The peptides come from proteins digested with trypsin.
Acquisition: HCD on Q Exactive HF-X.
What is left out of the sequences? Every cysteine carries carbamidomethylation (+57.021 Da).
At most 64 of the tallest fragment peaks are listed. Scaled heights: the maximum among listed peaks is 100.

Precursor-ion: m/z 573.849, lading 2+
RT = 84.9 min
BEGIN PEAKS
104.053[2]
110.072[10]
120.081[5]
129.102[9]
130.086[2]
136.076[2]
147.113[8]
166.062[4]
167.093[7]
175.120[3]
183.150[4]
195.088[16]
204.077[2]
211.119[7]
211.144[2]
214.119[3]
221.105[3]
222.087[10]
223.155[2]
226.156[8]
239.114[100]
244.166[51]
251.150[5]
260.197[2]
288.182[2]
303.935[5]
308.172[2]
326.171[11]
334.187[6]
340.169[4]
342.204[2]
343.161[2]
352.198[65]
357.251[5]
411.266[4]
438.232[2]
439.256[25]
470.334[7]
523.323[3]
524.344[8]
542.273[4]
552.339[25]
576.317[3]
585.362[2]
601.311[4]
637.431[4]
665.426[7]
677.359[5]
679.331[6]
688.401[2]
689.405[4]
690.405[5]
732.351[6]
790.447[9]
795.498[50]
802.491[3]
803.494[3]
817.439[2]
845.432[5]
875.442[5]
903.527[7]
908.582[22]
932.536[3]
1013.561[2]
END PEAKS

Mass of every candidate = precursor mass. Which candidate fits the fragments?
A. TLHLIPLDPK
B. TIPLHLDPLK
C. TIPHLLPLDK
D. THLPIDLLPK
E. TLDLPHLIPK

D
Compare the matched b and y ions: 6 for A, 6 for B, 3 for C, 13 for D and 8 for E.

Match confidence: 99%
Fragment assignments: immonium H = 110.072, y_1-18 = 129.102, y_1-17 = 130.086, y_1 = 147.113, internal-LP-28 = 183.150, a_2 = 211.119, internal-LP = 211.144, b_2-18 = 221.105, internal-HL-28 = 223.155, y_2-18 = 226.156, b_2 = 239.114, y_2 = 244.166, internal-HL = 251.150, internal-PID = 326.171, b_3-18 = 334.187, internal-IDL = 342.204, b_3 = 352.198, y_3 = 357.251, internal-LPID = 439.256, y_4 = 470.334, y_9(2+) = 523.323, internal-PIDLL = 552.339, y_5 = 585.362, b_6 = 677.359, b_7 = 790.447, y_7 = 795.498, b_8 = 903.527, y_8 = 908.582